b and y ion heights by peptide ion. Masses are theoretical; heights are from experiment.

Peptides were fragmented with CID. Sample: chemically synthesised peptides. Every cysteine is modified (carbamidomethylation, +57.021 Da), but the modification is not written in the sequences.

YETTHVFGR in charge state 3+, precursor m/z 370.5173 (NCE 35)
116.574|0.01 y2 2+
175.119|0.01 y1
190.108|0.01 y3 2+
232.140|0.02 y2
239.642|0.02 y4 2+
293.113|0.22 b2
308.172|0.12 y5 2+
316.637|0.04 b5 2+
358.696|0.31 y6 2+
366.172|0.01 b6 2+
379.209|0.10 y3
394.161|0.01 b3
409.219|1.00 y7 2+
468.217|0.01 b8 2+
473.741|0.19 y8 2+
478.277|0.06 y4
495.209|0.01 b4
615.336|0.02 y5
632.267|0.02 b5
716.384|0.01 y6
731.336|0.01 b6

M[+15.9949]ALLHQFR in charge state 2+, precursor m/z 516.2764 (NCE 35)
175.119|0.08 y1
219.080|0.31 b2
294.156|0.06 y4 2+
322.187|0.18 y2
332.164|0.51 b3
350.698|0.04 y5 2+
407.240|0.16 y6 2+
429.221|0.01 b7 2+
442.759|0.04 y7 2+
445.248|0.13 b4
450.246|0.33 y3
582.307|0.15 b5
587.305|1.00 y4
700.389|0.78 y5
710.365|0.10 b6
813.473|0.29 y6
857.434|0.09 b7
884.510|0.04 y7

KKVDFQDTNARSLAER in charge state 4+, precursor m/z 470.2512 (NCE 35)
157.769|0.01 b4 3+
175.119|0.02 y1
178.636|0.01 b3 2+
188.103|0.01 y3 2+
206.792|0.01 b5 3+
236.150|0.01 b4 2+
249.478|0.01 b6 3+
257.197|0.01 b2
268.156|0.01 y7 3+
288.161|0.01 y5 2+
304.162|0.01 y2
306.170|0.01 y8 3+
309.684|0.04 b5 2+
339.853|0.02 y9 3+
356.266|0.09 b3
359.517|0.01 b9 3+
366.212|0.02 y6 2+
373.713|0.03 b6 2+
375.199|0.03 y3
378.195|0.02 y10 3+
383.196|0.01 b10 3+
401.730|0.08 y7 2+
420.881|0.04 y11 3+
431.227|0.05 b7 2+
435.230|0.01 b11 3+
458.752|0.22 y8 2+
464.241|0.12 b12 3+
481.751|0.01 b8 2+
488.283|0.01 y4
501.935|0.01 b13 3+
508.246|0.01 y13 3+
509.275|0.30 y9 2+
525.614|0.01 b14 3+
538.772|0.01 b9 2+
541.269|0.01 y14 3+
566.789|1.00 y10 2+
568.629|0.06 b15 3+
574.291|0.01 b10 2+
575.315|0.01 y5
618.361|0.02 b5
630.818|0.13 y11 2+
652.341|0.01 b11 2+
695.857|0.01 b12 2+
704.352|0.04 y12 2+
731.416|0.01 y6
746.420|0.01 b6
752.399|0.01 b13 2+
761.866|0.01 y13 2+
787.918|0.01 b14 2+
802.453|0.01 y7
811.400|0.01 y14 2+
852.439|0.01 b15 2+
861.446|0.01 b7

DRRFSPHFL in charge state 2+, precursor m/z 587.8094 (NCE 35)
257.145|0.01 y4 2+
272.135|0.01 b2
279.170|0.02 y2
288.156|0.01 b4 2+
374.195|0.01 y6 2+
380.198|0.01 b6 2+
416.229|0.04 y3
428.236|0.04 b3
448.728|0.07 b7 2+
452.245|0.01 y7 2+
513.282|0.17 y4
522.262|0.33 b8 2+
530.296|1.00 y8 2+
575.305|0.05 b4
600.314|0.01 y5
662.337|0.01 b5
747.382|0.02 y6
759.390|0.01 b6
896.449|0.01 b7
903.484|0.02 y7
1043.517|0.01 b8
1059.585|0.01 y8

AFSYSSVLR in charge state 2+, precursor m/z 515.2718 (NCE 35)
175.119|0.04 y1
219.113|0.27 b2
281.171|0.01 y5 2+
288.203|0.08 y2
306.145|0.10 b3
362.703|0.01 y6 2+
387.271|0.05 y3
406.219|0.04 y7 2+
469.208|0.05 b4
474.303|0.12 y4
479.753|0.04 y8 2+
556.240|0.04 b5
561.336|0.27 y5
643.272|0.02 b6
724.399|0.23 y6
742.341|0.03 b7
811.431|1.00 y7
855.425|0.03 b8
958.499|0.01 y8

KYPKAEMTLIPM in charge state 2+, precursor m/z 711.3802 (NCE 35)
247.111|0.38 y2
292.166|0.02 b2
359.200|0.01 b6 2+
360.195|0.02 y3
389.218|0.01 b3
473.279|0.01 y4
475.244|0.01 b8 2+
517.275|0.01 y9 2+
517.313|0.01 b4
531.786|0.03 b9 2+
565.801|0.01 y10 2+
574.327|0.03 y5
588.328|0.20 b10 2+
588.350|0.20 b5
636.855|0.05 b11 2+
647.333|0.04 y11 2+
705.367|0.01 y6
717.393|0.01 b6
834.410|0.01 y7
848.433|0.03 b7
905.447|0.01 y8
949.481|0.01 b8
1033.542|0.01 y9
1062.565|0.05 b9
1130.595|0.05 y10
1175.649|1.00 b10
1272.702|0.01 b11
1293.658|0.02 y11

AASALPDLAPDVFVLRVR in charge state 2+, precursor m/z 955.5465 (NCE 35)
274.187|0.01 y2
301.151|0.01 b4
414.235|0.06 b5
430.288|0.02 y3
511.287|0.02 b6
543.373|0.03 y4
550.832|0.14 y9 2+
586.351|0.06 y10 2+
626.314|0.04 b7
642.441|0.03 y5
642.893|1.00 y11 2+
700.406|0.03 y12 2+
739.398|0.07 b8
748.933|0.15 y13 2+
789.509|0.07 y6
805.475|0.07 y14 2+
810.436|0.15 b9
818.956|0.06 b16 2+
840.993|0.06 y15 2+
868.491|0.08 b17 2+
884.509|0.10 y16 2+
888.578|0.78 y7
907.488|0.06 b10
920.028|0.19 y17 2+
1003.605|0.04 y8
1022.515|0.09 b11
1100.657|0.17 y9
1121.584|0.04 b12
1171.695|0.09 y10
1268.652|0.04 b13
1284.779|0.15 y11
1367.721|0.02 b14
1480.805|0.03 b15
1496.858|0.18 y13
1609.942|0.01 y14
1636.906|0.03 b16
1680.979|0.01 y15
1735.974|0.11 b17
1768.012|0.01 y16